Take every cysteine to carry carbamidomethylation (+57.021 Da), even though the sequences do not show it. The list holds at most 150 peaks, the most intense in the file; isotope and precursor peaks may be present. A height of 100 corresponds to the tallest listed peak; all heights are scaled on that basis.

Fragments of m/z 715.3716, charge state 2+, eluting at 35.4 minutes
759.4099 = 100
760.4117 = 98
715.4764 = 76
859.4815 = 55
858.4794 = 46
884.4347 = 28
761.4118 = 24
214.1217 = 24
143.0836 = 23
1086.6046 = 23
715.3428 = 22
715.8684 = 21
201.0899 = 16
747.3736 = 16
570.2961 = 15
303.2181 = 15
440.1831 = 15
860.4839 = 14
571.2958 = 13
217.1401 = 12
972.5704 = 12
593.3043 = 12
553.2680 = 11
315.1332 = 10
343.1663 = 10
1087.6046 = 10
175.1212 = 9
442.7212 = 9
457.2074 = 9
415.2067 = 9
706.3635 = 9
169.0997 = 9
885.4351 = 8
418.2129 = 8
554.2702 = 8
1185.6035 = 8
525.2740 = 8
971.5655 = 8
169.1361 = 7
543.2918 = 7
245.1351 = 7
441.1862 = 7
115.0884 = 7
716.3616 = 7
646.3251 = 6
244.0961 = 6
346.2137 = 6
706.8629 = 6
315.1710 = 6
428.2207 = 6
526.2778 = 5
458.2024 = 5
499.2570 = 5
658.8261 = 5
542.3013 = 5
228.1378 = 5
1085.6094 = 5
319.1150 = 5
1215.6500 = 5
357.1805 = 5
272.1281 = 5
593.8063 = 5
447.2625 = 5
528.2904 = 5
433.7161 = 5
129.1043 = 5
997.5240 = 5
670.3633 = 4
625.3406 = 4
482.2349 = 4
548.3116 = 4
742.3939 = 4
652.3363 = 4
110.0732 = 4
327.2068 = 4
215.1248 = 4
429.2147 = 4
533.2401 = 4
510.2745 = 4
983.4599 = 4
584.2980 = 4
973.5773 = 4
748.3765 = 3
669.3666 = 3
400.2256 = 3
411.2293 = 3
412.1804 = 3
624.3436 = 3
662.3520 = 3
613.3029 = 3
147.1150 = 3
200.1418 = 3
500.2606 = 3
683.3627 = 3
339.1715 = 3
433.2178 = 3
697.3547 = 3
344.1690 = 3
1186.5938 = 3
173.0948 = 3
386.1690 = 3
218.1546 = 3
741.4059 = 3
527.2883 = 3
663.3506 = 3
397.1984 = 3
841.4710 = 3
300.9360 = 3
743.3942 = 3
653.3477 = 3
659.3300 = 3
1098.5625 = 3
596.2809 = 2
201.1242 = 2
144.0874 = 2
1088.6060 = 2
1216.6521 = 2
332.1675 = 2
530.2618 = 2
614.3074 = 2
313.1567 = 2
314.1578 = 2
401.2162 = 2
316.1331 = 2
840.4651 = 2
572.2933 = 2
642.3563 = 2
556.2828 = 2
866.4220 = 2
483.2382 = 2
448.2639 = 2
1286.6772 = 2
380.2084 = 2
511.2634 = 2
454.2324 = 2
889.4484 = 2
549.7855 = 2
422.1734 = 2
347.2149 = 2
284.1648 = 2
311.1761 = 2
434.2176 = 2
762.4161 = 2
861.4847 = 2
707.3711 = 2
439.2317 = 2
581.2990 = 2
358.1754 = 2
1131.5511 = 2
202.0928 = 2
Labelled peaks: 175.1212 (y1); 418.2129 (y3); 533.2401 (y4); 646.3251 (y5); 747.3736 (y6); 884.4347 (y7); 442.7212 (y7++); 997.5240 (y8); 1098.5625 (y9); 549.7855 (y9++); 1185.6035 (y10); 593.3043 (y10++); 658.8261 (y11++); 245.1351 (b2); 332.1675 (b3); 433.2178 (b4); 683.3627 (b6); 866.4220 (y7-H2O); 433.7161 (y7-H2O++); 584.2980 (y10-H2O++); 415.2067 (b4-H2O); 528.2904 (b5-H2O); 217.1401 (a2); 706.3635 (precursor-H2O++); 110.0732 (imm. H); 434.2176 (y7-H2O++ isotope); 593.8063 (y10++ isotope); 659.3300 (y11++ isotope); 706.8629 (precursor-H2O++ isotope); 707.3711 (precursor-H2O++ 2nd isotope); 748.3765 (y6 isotope); 885.4351 (y7 isotope)
Best candidate: LMSTIHTIDNER - 0.99
Modified residues: none
Elemental formula: C59H100N18O21S
Precursor mass error: +17.8 ppm
Share of listed intensity explained: 17%
Observed mass: 1428.729 Da
Residues whose order the peaks leave open: N10-E11
Probable second peptide in the scan: AAAENIVPNTTGAAK (2+, m/z 714.39): 143.0836 (b2); 147.1150 (y1); 214.1217 (b3); 218.1546 (y2); 343.1663 (b4); 346.2137 (y4); 447.2625 (y5); 457.2074 (b5); 548.3116 (y6); 570.2961 (b6); 662.3520 (y7); 669.3666 (b7); 759.4099 (y8); 858.4794 (y9); 971.5655 (y10); 1085.6094 (y11)

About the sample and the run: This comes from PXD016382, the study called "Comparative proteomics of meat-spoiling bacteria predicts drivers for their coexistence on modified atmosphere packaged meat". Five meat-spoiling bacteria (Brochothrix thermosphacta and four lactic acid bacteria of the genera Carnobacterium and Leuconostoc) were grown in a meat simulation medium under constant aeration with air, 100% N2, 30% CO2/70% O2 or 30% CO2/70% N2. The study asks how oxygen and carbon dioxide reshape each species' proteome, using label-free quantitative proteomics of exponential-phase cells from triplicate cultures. Conditions of this sample: material: bacterial cells; medium: meat simulation medium; time: exponential growth phase. Digestion enzyme: trypsin. Instrument: Q Exactive HF-X; fragmentation: HCD.